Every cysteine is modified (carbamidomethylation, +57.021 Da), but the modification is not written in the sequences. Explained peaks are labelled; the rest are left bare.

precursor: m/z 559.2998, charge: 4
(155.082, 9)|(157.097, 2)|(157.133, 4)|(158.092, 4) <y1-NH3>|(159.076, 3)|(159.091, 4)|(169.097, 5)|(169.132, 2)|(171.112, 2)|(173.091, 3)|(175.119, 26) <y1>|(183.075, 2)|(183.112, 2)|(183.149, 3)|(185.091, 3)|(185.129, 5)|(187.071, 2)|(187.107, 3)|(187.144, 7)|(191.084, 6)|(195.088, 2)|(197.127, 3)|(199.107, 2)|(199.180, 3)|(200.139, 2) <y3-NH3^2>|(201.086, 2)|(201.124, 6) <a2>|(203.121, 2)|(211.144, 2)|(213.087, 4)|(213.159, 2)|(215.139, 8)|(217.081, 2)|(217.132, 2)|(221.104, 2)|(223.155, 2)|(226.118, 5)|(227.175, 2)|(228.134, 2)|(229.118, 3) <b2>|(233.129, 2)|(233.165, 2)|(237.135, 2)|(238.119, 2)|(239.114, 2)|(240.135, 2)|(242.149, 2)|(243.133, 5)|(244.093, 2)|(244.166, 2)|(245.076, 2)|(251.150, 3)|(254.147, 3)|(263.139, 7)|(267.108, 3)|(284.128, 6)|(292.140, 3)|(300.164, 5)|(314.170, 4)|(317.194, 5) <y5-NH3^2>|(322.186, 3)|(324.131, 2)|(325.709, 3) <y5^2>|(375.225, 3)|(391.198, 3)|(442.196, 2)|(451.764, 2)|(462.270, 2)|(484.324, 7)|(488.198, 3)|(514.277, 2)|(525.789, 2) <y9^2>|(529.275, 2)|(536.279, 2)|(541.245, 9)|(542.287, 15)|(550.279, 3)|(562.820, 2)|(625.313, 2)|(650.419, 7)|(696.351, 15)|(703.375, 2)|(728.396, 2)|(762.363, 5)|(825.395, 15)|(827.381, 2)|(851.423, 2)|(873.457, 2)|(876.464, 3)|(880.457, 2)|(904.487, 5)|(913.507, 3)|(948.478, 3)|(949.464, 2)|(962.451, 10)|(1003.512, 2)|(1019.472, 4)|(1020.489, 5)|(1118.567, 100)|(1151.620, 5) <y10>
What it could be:
- LDGSAGGVEIALTGLDDPHIKR [probable, 90%]
Modified residues: none | Elemental formula: C96H160N28O33 | Cleavages seen: 5 of 21 | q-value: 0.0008 | Neutral mass: 2233.170 Da | Residues whose order the peaks leave open: L1-D2, G3-L12, G14-D17, P18-K21

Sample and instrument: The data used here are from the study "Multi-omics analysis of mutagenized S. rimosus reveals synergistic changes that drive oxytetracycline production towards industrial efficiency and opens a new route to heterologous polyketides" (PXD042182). Source species: Streptomyces rimosus subsp. rimosus. Recorded for this sample: material: cells. Proteins were digested with trypsin. Mass spectrometer used: Q Exactive HF. Note that fragments of known charge are reported as if singly charged.